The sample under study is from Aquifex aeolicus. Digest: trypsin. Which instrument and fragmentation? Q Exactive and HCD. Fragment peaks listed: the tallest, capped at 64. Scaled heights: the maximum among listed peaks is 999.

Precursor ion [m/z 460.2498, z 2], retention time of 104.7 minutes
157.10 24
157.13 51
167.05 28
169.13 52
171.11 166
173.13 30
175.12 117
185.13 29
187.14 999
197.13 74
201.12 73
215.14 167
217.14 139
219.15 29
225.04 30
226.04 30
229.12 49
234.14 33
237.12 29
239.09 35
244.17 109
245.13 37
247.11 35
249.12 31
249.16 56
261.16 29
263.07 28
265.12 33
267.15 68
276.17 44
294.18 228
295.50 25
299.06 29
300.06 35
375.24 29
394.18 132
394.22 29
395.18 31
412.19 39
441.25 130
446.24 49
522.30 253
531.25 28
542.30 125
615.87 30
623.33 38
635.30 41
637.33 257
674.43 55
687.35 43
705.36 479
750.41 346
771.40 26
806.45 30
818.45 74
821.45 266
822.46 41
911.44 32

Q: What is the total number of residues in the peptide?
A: Residue count: 7.

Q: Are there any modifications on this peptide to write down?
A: No modifications to list.

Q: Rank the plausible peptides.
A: TLYTFFK
Reliability: very strong

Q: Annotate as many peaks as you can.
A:
a2: 187.14
b2-H2O: 197.13
b2: 215.14
internal YT-CO: 237.12
internal YT-H2O: 247.11
internal TF: 249.12
internal YT: 265.12
y2-H2O: 276.17
y2: 294.18
internal YTF: 412.19
y3: 441.25
y4: 542.30
y5-H2O: 687.35
y5: 705.36
y6: 818.45
Likely also present: VALDFSLR (2+), giving b2 171.11, y1 175.12, y3 375.24, y4 522.30, y5 637.33, y6 750.41, y7 821.45